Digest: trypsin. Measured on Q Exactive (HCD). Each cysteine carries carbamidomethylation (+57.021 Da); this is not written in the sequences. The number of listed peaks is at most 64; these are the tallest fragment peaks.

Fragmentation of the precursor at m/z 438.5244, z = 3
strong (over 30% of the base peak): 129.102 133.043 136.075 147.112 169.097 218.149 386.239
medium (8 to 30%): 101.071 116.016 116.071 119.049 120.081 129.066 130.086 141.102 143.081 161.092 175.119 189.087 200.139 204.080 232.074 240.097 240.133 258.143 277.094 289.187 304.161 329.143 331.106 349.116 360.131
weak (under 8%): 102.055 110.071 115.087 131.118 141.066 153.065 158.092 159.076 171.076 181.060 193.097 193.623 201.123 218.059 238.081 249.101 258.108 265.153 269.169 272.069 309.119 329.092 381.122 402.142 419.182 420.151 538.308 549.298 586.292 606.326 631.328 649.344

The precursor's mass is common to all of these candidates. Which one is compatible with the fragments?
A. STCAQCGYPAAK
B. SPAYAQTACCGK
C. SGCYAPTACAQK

Choice A, STCAQCGYPAAK.

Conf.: 0.99
Fragment matches: immonium Q (101.07); internal AA-CO (115.09); y1-H2O (129.10); y1-NH3 (130.09); immonium C(cam) (133.04); immonium Y (136.08); internal PA-CO (141.10); internal AA (143.08); y1 (147.11); a2 (161.09); internal PA (169.10); b2-H2O (171.08); b2 (189.09); y4^2 (193.62); y2-H2O (200.14); y2-NH3 (201.12); internal CA-CO (204.08); internal CG (218.06); y2 (218.15); internal CA (232.07); internal PAA (240.13); y3 (289.19); b3-H2O (331.11); b3 (349.12); internal CAQ (360.13); internal CGY (381.12); y4 (386.24); b4-H2O (402.14); b4 (420.15); y5 (549.30); y6 (606.33)